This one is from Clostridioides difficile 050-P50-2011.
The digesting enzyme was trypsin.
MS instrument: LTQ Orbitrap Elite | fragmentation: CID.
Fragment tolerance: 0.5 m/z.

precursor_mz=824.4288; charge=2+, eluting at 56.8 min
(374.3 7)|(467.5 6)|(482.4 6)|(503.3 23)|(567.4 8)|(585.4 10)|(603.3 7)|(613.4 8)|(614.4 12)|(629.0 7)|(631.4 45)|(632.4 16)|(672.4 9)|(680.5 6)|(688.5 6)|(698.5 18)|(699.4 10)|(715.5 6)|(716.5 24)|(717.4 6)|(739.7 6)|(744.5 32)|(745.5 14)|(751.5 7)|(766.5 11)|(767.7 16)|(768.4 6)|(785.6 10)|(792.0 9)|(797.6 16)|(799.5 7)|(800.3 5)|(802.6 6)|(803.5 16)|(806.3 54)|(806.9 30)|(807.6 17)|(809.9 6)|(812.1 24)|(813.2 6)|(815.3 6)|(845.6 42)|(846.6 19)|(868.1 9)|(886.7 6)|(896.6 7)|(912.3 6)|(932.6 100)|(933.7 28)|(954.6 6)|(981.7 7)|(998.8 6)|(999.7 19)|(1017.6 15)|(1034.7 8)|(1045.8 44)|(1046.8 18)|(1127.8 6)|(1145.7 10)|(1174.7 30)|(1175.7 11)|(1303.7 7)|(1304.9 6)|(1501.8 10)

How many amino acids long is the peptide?
The peptide is 15 residues long.

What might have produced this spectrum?
LSGSEELSTLQENIK (confidence 0.99)

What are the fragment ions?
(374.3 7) y3|(467.5 6) n/a|(482.4 6) n/a|(503.3 23) y4|(567.4 8) n/a|(585.4 10) b6-H2O|(603.3 7) b6|(613.4 8) y5-H2O|(614.4 12) y5-NH3|(629.0 7) n/a|(631.4 45) y5|(632.4 16) y5 isotope|(672.4 9) n/a|(680.5 6) n/a|(688.5 6) a7|(698.5 18) b7-H2O|(699.4 10) b7-H2O isotope|(715.5 6) y13-H2O(2+)|(716.5 24) b7|(717.4 6) b7 isotope|(739.7 6) n/a|(744.5 32) y6|(745.5 14) y6 isotope|(751.5 7) n/a|(766.5 11) n/a|(767.7 16) n/a|(768.4 6) n/a|(785.6 10) n/a|(792.0 9) n/a|(797.6 16) n/a|(799.5 7) n/a|(800.3 5) n/a|(802.6 6) n/a|(803.5 16) b8|(806.3 54) n/a|(806.9 30) n/a|(807.6 17) n/a|(809.9 6) n/a|(812.1 24) n/a|(813.2 6) n/a|(815.3 6) n/a|(845.6 42) y7|(846.6 19) y7 isotope|(868.1 9) n/a|(886.7 6) n/a|(896.6 7) n/a|(912.3 6) n/a|(932.6 100) y8|(933.7 28) y8 isotope|(954.6 6) n/a|(981.7 7) n/a|(998.8 6) n/a|(999.7 19) n/a|(1017.6 15) b10|(1034.7 8) n/a|(1045.8 44) y9|(1046.8 18) y9 isotope|(1127.8 6) n/a|(1145.7 10) b11|(1174.7 30) y10|(1175.7 11) y10 isotope|(1303.7 7) y11|(1304.9 6) y11 isotope|(1501.8 10) b14

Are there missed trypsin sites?
No site was missed.

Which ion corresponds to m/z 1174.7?
Ion y10 is the peak at m/z 1174.7: the last 10 residues (ELSTLQENIK), charge 1+.

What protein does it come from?
Chromosome partition protein Smc (smc, A0AB74R098), residues 347 to 361.